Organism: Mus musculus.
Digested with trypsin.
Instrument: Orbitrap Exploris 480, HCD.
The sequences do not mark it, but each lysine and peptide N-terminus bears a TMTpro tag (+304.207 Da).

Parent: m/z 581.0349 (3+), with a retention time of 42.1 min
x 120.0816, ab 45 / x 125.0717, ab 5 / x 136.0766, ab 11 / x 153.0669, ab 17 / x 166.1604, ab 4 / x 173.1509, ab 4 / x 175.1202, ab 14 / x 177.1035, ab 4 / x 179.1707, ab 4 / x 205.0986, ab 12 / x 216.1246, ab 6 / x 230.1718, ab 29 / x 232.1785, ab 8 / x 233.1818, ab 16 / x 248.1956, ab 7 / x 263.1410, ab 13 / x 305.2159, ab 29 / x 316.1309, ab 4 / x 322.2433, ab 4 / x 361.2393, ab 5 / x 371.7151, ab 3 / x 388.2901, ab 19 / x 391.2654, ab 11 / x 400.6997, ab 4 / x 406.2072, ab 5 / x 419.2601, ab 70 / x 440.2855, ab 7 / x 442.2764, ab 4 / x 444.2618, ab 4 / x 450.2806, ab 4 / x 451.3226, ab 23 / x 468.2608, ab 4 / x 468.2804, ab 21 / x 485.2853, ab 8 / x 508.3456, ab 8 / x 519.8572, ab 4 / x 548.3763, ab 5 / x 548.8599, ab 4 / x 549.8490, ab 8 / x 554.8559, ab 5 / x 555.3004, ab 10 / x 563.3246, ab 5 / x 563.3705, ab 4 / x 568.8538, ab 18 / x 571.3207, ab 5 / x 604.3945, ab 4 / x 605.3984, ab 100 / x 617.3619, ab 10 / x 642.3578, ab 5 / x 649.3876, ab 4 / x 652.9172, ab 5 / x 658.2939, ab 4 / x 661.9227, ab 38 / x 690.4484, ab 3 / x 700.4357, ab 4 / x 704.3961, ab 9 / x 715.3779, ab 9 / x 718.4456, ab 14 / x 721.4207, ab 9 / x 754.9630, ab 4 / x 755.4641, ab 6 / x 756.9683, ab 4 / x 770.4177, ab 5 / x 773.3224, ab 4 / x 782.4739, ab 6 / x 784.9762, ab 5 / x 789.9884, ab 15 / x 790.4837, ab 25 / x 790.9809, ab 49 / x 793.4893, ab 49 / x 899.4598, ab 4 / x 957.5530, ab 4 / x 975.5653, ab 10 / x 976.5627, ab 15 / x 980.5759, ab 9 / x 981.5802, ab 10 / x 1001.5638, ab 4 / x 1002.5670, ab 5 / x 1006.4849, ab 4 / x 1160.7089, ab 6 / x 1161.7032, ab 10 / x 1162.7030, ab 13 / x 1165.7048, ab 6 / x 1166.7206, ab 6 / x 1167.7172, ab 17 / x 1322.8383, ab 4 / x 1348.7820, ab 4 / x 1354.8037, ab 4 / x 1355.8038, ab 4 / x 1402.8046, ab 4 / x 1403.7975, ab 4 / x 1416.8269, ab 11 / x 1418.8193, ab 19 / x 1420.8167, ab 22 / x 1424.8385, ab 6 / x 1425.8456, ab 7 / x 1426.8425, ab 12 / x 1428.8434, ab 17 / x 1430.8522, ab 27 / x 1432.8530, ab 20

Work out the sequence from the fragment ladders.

The neutral mass calculated from the precursor m/z 581.0349 and charge 3+ is 1740.083 Da.

y series, reading in from the C-terminus, initial value water plus a proton (19.018):
y1 451.3226: +432.3048 = K(+304.21)
y2 508.3456: +57.0230 = G
y3 605.3984: +97.0528 = P
y? 1322.8383: +717.4399 = a gap, left open
The last y ion falls 418.25 short of MH+, which corresponds to N with the terminal +304.21

b ladder as read from the N-terminus, with a proton (1.007) as the base:
b1 419.2601: +418.2528 = N with the terminal +304.21
b3 617.3619: +198.1018 = a gap that fits P + T (order open)
b4 704.3961: +87.0342 = S

Joining the ladders at b 704.3961 and y 605.3984: 432.30 = K(+304.21)

Reading, N- to C-terminus: N[198.1018 Da]SKPGK (unresolved stretches are given as masses).

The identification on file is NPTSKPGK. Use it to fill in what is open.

198.1018: PT, 198.100 by calculation
Its calculated mass is 1740.072 Da, and the precursor gives 1740.083.

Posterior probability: 0.98
Ion assignments:
305.2159	whole tag
391.2654	a1
419.2601	b1
451.3226	y1
508.3456	y2
568.8538	b5(2+)
604.3945	y6-H2O(2+)
605.3984	y3
617.3619	b3
652.9172	y7-H2O(2+)
661.9227	y7(2+)
704.3961	b4
718.4456	int PTSK
1322.8383	y7